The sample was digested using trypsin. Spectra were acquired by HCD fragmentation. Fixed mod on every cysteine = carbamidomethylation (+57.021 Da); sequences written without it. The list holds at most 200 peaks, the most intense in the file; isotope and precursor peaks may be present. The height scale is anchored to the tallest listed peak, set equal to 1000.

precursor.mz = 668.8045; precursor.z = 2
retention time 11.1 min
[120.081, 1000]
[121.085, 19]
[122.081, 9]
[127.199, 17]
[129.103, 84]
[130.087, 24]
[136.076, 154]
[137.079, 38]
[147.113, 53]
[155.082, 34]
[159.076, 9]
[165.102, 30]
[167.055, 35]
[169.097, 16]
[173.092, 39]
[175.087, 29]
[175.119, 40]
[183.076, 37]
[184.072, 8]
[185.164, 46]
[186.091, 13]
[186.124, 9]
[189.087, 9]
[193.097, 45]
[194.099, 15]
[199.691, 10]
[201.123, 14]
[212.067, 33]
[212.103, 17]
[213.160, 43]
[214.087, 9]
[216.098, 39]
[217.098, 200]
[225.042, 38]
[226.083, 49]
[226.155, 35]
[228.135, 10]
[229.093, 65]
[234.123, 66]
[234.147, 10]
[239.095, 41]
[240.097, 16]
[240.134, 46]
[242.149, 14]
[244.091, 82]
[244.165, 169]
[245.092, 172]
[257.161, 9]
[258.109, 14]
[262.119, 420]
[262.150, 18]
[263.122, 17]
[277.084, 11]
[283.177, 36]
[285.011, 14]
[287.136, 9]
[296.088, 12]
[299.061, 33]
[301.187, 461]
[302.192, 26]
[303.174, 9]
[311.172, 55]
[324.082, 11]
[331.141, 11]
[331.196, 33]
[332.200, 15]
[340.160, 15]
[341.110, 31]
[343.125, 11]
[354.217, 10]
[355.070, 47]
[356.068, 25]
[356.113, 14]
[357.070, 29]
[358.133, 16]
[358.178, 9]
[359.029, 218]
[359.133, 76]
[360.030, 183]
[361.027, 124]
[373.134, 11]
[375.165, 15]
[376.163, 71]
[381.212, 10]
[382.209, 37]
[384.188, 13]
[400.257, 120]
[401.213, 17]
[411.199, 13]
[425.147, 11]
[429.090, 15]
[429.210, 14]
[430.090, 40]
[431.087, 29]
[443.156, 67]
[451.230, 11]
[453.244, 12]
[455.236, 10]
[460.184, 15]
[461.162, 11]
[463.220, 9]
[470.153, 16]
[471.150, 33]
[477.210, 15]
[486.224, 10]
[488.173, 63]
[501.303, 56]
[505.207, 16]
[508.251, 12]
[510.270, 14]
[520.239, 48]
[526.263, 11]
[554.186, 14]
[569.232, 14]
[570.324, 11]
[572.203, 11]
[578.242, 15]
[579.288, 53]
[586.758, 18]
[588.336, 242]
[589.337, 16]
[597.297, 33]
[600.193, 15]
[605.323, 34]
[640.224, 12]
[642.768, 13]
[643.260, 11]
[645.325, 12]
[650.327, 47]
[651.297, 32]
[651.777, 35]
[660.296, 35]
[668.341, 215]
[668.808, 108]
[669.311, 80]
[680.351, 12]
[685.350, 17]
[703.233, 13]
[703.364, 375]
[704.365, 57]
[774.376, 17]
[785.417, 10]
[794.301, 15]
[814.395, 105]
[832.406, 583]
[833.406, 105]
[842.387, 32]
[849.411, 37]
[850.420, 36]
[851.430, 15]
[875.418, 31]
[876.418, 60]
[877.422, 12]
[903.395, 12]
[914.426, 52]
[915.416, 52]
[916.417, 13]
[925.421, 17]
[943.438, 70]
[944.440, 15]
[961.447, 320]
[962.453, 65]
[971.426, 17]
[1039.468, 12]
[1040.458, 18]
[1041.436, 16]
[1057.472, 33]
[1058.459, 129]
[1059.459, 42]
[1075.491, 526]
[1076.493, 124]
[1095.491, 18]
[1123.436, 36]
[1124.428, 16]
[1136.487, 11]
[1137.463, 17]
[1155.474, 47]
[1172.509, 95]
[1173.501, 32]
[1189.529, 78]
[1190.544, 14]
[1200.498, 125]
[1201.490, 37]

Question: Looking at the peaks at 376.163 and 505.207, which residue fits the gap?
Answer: The step is 129.044; glutamate (E) has residue mass 129.043 and matches it.

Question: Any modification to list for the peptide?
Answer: Modifications to report: none.

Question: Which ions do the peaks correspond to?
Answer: 120.081 is imm. F; 121.085 is imm. F isotope; 129.103 is y1-H2O; 130.087 is y1-NH3; 147.113 is y1; 155.082 is internal-GP; 189.087 is internal-ST; 201.123 is internal-TV; 216.098 is internal-NE-CO; 226.083 is internal-NE-H2O; 226.155 is y2-H2O; 229.093 is internal-NN; 234.123 is a2; 244.091 is internal-NE; 244.165 is y2; 245.092 is b2-NH3; 262.119 is b2; 263.122 is b2 isotope; 283.177 is y3-H2O; 301.187 is y3; 302.192 is y3 isotope; 359.133 is b3-NH3; 373.134 is internal-NEE; 376.163 is b3; 400.257 is y4; 477.210 is a4; 488.173 is b4-NH3; 501.303 is y5; 505.207 is b4; 570.324 is y6-H2O; 586.758 is y11-NH3++; 588.336 is y6; 589.337 is y6 isotope; 660.296 is parent-NH3++; 668.808 is parent++; 669.311 is parent++ isotope; 685.350 is y7-H2O; 703.364 is y7; 704.365 is y7 isotope; 814.395 is y8-H2O; 832.406 is y8; 833.406 is y8 isotope; 943.438 is y9-H2O; 944.440 is y9-H2O isotope; 961.447 is y9; 962.453 is y9 isotope; 1057.472 is y10-H2O; 1058.459 is y10-NH3; 1059.459 is y10-NH3 isotope; 1075.491 is y10; 1076.493 is y10 isotope; 1189.529 is y11

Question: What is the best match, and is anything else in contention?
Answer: FNNEEDSTVGPK
Assignment confidence: 99%

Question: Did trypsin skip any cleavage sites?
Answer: Zero.